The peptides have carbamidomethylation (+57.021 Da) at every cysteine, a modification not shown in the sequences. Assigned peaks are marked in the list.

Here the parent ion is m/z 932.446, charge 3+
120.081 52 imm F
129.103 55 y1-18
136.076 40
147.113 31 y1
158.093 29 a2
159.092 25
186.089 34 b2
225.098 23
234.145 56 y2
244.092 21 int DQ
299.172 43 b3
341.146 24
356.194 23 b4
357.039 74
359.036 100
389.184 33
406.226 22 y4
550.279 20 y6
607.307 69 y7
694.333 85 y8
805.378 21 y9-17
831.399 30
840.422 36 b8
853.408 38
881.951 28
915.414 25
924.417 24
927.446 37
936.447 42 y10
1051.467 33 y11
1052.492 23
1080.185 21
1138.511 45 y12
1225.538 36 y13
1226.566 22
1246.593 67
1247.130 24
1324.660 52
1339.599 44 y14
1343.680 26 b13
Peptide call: NALGLDQQFAGLDLNSSDNQSGGSTASK
Estimated confidence: high
Elemental formula: C114H183N35O47
Calculated mass: 2794.3006 Da
Intensity explained: 54%
Bonds covered: 16 of 27
Source protein: ATP-dependent RNA helicase DDX3X (DDX3X, O00571)
Cleavage: one end was not made by the enzyme

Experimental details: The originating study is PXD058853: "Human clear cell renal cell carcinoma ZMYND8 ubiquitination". Sample: Homo sapiens. Conditions of this sample: strain: HEK293T; material: cell lysate immunoprecipitate; genotype: overexpression of tagged ZMYND8, ubiquitin and SPOP. The protease here was trypsin. The mass spectrometer used for acquisition was LTQ Orbitrap Elite. Fragment peaks have been charge-reduced to 1+ wherever their charge could be determined.